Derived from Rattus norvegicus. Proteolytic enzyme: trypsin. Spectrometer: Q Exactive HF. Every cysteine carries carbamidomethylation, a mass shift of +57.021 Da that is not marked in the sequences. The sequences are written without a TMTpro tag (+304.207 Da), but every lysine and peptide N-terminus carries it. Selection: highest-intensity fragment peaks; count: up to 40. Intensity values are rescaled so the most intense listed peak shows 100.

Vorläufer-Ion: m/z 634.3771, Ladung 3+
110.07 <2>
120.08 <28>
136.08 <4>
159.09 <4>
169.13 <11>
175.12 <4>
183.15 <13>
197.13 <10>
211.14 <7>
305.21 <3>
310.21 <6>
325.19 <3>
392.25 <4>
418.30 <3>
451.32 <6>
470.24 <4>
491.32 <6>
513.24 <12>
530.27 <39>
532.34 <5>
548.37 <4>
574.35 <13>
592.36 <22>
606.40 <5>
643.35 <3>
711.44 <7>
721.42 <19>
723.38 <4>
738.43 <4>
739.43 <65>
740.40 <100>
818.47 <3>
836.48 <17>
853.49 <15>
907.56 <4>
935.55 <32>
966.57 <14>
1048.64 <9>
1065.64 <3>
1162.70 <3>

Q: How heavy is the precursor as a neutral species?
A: 1900.109 Da, where the mass equals 3 times (m/z − 1.00728).

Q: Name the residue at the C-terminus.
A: Arginine, symbol R.

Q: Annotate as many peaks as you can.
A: 175.12 y1, 530.27 y5, 643.35 y6, 740.40 y7, 853.49 y8, 966.57 y9, 1065.64 y10, 1162.70 y11, 392.25 b1, 491.32 b2, 592.36 b3, 739.43 b4, 836.48 b5, 935.55 b6, 1048.64 b7, 513.24 y5-NH3, 723.38 y7-NH3, 574.35 b3-H2O, 721.42 b4-H2O, 818.47 b5-H2O, 711.44 a4, 907.56 a6, 169.13 int PV-CO, 183.15 int LP-CO, 197.13 int PV, 211.14 int LP, 310.21 int PVL, 120.08 F immonium, 305.21 cleaved tag

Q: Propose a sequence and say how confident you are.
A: SVTFPVLLPIPGSNR (confidence 99%)

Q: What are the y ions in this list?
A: y1, y5, y6, y7, y8, y9, y10 and y11.

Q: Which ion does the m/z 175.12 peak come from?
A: m/z: 175.12 | Ion: y1 | Description: the last residue (R), charge 1+